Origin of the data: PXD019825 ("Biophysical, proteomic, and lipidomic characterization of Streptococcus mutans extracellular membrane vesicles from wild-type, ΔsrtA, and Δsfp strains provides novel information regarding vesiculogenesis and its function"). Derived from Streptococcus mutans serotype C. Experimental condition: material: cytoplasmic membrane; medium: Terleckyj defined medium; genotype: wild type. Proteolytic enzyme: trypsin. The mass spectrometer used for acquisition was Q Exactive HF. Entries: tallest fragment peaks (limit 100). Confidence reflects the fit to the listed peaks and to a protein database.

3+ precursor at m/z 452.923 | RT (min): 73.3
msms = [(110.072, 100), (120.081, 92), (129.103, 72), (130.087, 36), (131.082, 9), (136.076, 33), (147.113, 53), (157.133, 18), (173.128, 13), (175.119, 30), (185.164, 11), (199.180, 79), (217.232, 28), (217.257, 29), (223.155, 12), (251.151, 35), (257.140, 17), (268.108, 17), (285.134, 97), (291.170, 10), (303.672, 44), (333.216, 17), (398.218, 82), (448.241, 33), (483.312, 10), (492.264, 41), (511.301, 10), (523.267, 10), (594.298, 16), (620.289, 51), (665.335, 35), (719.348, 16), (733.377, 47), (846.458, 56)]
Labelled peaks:
y1	147.113
y3	333.216
y4	448.241
y6	620.289
y7	733.377
y8	846.458
y9^2	492.264
b4	511.301
y1-H2O	129.103
y1-NH3	130.087
a2	199.180
a4	483.312
HL-CO internal	223.155
HL internal	251.151
FH-CO internal	257.140
FH internal	285.134
IFH internal	398.218
immonium H	110.072
immonium F	120.081
Proposed sequence: LIFHLLGN[Deamidated]DSVK (confidence 98%)
PTMs: deamidation on N8
Molecular formula: C63H101N15O18
Theoretical neutral mass: 1355.7449 Da
Share of listed intensity explained: 75%
Cleavages seen: 7 of 11
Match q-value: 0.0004
Taxon: Streptococcus mutans
Measured neutral mass: 1355.747 Da
Stretches of unproven order: L1-F3, G7-N8, S10-V11